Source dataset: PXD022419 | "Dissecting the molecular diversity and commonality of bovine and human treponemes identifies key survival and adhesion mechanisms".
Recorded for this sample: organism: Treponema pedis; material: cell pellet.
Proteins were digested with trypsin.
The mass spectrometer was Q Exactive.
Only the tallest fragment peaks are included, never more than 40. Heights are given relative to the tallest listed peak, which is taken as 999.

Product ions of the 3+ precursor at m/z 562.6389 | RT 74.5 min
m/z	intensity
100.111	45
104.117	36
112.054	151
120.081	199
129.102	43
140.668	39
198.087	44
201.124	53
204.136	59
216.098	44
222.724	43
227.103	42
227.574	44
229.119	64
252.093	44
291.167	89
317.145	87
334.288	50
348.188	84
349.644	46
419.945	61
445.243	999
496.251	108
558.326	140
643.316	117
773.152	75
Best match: NTEESLLDLLLPGSGK
Assignment confidence: probable, 90%
Lower-ranked matches: none
PTMs: none; Elemental formula: C73H124N18O27; Share of listed intensity explained: 61%; Backbone bonds with an ion: 6 of 15; Source protein: ATP-dependent protease ATPase subunit HslU (hslU, S5ZW75); Location: 130-145; Neutral mass: 1684.895 Da
Peak labels: y5 at 445.243; y6 at 558.326; y3 at 291.167; a3 at 317.145; y4 at 348.188; int(LD) at 229.119; y2 at 204.136; int(SL) at 201.124; b2 at 216.098; b2-H2O at 198.087; y1-H2O at 129.102